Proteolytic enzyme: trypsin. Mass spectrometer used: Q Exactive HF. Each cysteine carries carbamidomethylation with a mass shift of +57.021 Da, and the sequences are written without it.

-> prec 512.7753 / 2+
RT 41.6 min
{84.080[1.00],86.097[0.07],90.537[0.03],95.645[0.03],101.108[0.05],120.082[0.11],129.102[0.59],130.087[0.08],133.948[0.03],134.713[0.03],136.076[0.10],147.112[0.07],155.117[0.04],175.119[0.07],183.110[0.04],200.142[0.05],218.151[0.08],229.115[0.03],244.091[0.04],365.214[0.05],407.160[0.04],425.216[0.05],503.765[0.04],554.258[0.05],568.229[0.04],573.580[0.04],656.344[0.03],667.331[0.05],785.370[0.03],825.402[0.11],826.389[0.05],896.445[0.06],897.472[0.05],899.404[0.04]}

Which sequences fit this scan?
KASALESYR
Probability correct: 99%
Lower-ranked matches: nothing close

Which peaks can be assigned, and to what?
84.080 [immonium K-NH3], 86.097 [immonium L/I], 101.108 [a1], 136.076 [immonium Y], 175.119 [y1], 183.110 [b2-NH3], 200.142 [b2], 425.216 [y3], 503.765 [p-H2O++], 554.258 [y4], 667.331 [y5], 825.402 [y7], 896.445 [y8]

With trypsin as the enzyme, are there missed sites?
Missed cleavages: 1; C-terminal to K1.

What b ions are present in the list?
b2.